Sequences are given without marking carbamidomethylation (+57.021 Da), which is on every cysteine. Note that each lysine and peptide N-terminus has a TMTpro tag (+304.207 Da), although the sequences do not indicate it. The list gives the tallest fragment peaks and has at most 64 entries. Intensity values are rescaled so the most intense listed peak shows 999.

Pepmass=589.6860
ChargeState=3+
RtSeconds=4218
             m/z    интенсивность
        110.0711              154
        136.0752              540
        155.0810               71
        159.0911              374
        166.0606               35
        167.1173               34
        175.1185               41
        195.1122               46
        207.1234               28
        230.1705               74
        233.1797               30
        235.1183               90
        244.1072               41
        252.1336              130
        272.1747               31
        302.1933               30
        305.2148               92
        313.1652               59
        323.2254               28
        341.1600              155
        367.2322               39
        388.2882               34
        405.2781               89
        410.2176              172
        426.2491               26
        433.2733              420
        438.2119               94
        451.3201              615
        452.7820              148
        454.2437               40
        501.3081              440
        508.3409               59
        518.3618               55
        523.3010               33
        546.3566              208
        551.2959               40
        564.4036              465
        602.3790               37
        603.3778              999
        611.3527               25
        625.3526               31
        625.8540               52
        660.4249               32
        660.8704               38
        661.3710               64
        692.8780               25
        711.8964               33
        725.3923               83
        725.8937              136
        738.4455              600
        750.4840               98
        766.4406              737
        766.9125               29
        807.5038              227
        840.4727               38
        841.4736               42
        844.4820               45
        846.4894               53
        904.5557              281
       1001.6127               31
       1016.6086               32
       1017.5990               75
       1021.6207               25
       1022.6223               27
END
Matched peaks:
451.32	y1
564.40	y2
750.48	y3
807.50	y4
904.56	y5
452.78	y5(2+)
1001.61	y6
501.31	y6(2+)
611.35	y8(2+)
433.27	b1
546.36	b2
603.38	b3
766.44	b4
367.23	y3-NH3(2+)
405.28	a1
518.36	a2
738.45	a4
155.08	internal-PG
167.12	internal-PP-CO
195.11	internal-PP
244.11	internal-GW
252.13	internal-PPG
341.16	internal-PGW
438.21	internal-PPGW
454.24	internal-PGWL
551.30	internal-PPGWL
136.08	Imm-Y
159.09	Imm-W
305.21	intact tag
Match: QLGYPPGWLK
Match probability: 99%
Other contenders: none in contention
Chemical formula: C73[13C]14H133N15[15N]4O19 | Error: -0.8 ppm | Explained intensity: 80% | Organism: Homo sapiens | Stretches of unproven order: none

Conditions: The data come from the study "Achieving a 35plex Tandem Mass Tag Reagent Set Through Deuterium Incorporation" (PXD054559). Sample origin: Homo sapiens. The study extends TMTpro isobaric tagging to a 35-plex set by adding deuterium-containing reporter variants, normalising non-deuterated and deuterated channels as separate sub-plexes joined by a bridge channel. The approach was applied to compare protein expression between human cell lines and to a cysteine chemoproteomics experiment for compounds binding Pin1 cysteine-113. Experimental condition: material: cells. Digestion was done with trypsin. The method of fragmentation was HCD.